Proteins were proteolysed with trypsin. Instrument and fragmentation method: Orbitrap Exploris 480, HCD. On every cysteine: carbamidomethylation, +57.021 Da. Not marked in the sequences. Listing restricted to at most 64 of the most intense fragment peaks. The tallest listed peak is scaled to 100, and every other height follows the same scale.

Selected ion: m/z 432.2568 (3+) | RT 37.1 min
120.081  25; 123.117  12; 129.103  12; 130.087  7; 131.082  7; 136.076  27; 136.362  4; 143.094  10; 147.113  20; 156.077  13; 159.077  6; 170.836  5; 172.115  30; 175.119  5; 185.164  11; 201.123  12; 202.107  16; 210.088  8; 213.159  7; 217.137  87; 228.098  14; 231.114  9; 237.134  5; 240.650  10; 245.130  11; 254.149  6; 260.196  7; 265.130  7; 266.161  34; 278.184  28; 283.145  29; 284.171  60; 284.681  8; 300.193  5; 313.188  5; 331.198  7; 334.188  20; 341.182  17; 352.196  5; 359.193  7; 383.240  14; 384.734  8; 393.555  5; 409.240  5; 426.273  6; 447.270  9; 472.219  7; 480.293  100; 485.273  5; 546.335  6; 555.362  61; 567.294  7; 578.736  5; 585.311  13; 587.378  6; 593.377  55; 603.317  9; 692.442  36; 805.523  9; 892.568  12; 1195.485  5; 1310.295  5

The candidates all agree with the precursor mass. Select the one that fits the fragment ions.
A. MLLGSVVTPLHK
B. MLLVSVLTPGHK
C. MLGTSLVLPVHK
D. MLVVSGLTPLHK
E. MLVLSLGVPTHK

It's C: MLGTSLVLPVHK. Matched b and y ions stand at 3 for A, 3 for B, 11 for C, 4 for D and 3 for E.

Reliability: secure, 99%
Peak labels: y(1)-H2O at 129.103, y(1)-NH3 at 130.087, internal-GT-CO at 131.082, y(1) at 147.113, internal-GT at 159.077, internal-LV-CO at 185.164, internal-SL at 201.123, internal-LV at 213.159, a(2) at 217.137, internal-VH at 237.134, y(4)++ at 240.650, b(2) at 245.130, y(2)-H2O at 266.161, y(2) at 284.171, internal-SLV at 300.193, internal-PVH at 334.188, internal-LGTS at 359.193, y(3) at 383.240, internal-LPVH at 447.270, b(5)-H2O at 472.219, y(4) at 480.293, b(6)-H2O at 585.311, y(5) at 593.377, b(6) at 603.317, y(6) at 692.442, y(7) at 805.523, y(8) at 892.568